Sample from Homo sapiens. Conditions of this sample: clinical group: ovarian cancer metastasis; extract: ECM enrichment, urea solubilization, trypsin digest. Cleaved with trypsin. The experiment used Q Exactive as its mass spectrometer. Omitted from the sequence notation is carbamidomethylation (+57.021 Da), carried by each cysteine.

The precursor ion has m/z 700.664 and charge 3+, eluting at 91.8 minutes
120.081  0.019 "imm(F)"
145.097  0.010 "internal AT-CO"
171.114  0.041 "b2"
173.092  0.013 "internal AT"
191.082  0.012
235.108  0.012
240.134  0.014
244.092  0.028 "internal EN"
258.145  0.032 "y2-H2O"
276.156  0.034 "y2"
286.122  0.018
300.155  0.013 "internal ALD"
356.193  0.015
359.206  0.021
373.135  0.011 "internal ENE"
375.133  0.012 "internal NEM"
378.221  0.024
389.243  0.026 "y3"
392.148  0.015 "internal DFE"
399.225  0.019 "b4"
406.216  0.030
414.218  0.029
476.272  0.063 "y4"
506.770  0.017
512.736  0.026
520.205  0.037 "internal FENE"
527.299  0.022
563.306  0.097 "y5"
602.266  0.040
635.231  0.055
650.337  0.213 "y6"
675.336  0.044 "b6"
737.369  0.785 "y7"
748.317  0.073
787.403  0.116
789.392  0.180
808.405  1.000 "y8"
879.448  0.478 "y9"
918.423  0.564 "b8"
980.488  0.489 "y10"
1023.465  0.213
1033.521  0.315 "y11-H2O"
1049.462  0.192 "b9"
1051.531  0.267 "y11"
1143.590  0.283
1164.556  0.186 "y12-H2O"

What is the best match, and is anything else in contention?
VALDFENEMATAASSSSLEK - 0.99

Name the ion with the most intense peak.
That peak, m/z 808.405, is y8: the last 8 residues (ASSSSLEK), charge 1+.

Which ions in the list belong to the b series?
b2, b4, b6, b8 and b9.